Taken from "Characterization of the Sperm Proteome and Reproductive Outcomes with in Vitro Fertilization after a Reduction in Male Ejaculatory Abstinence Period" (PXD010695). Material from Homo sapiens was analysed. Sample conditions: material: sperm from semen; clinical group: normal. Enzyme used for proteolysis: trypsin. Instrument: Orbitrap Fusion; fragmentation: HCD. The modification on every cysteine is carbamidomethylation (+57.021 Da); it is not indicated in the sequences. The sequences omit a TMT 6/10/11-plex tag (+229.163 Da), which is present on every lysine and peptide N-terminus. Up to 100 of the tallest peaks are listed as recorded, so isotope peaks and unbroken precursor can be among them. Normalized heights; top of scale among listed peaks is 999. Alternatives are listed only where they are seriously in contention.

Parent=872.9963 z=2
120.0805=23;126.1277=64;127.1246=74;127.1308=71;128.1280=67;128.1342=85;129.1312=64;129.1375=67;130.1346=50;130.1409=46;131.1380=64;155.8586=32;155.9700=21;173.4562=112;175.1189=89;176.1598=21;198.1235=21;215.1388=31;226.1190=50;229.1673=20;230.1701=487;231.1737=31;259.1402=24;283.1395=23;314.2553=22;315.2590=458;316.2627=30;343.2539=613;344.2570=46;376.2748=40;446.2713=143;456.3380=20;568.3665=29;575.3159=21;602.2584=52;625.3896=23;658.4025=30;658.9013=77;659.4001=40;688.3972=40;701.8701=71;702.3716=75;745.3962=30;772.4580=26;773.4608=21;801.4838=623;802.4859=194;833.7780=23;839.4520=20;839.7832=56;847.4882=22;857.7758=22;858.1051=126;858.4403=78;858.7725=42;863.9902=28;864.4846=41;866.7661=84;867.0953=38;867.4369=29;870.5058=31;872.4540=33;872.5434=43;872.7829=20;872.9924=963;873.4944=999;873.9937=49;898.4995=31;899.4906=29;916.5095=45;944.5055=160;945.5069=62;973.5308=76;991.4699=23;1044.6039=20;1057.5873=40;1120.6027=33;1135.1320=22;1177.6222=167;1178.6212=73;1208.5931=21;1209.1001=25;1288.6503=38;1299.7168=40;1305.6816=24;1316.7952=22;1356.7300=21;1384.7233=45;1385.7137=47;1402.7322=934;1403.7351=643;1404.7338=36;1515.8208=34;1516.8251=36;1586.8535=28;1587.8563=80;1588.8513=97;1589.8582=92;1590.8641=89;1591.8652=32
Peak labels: 175.1189 y1 +R, 446.2713 y4 +GLT, 575.3159 y5 +E, 688.3972 y6 +L, 801.4838 y7 +L, 916.5095 y8 +N[Deamidated], 973.5308 y9 +G, 1120.6027 y10 +F, 1177.6222 y11 +G, 1305.6816 y12 +Q, 1402.7322 y13 +P, 701.8701 y13^2+, 343.2539 b1 +I, 568.3665 b3 +PQ, 625.3896 b4 +G, 772.4580 b5 +F, 944.5055 b7 +GN[Deamidated], 1057.5873 b8 +L, 1299.7168 b10 +LE, 1356.7300 b11 +G, 259.1402 y2-17, 898.4995 y8-18, 899.4906 y8-17, 1288.6503 y12-17, 1384.7233 y13-18, 1385.7137 y13-17, 315.2590 a1, 863.9902 p-18^2+, 864.4846 p-17^2+, 872.9924 p^2+, 198.1235 int(PQ-28), 215.1388 int(LT), 226.1190 int(PQ), 283.1395 int(PQG), 602.2584 int(PQGFGN[Deamidated]), 120.0805 immonium F, 230.1701 tag ion, 126.1277 reporter, 127.1246 reporter, 127.1308 reporter, 128.1280 reporter, 128.1342 reporter, 129.1312 reporter, 129.1375 reporter, 130.1346 reporter, 130.1409 reporter, 131.1380 reporter, 231.1737 tag ion isotope, 316.2627 a1 isotope, 344.2570 b1 isotope, 702.3716 y13^2+ isotope, 773.4608 b5 isotope, 802.4859 y7 isotope, 873.4944 p^2+ isotope, 873.9937 p^2+ 2nd isotope, 945.5069 b7 isotope, 1178.6212 y11 isotope, 1403.7351 y13 isotope, 1404.7338 y13 2nd isotope
Ranked matches:
- IPQGFGN[Deamidated]LLEGLTR (confidence 99%)
PTMs: deamidation on N7 | Theoretical neutral mass: 1743.9722 Da | Cleavages seen: 12 of 13 | Observed mass: 1743.978 Da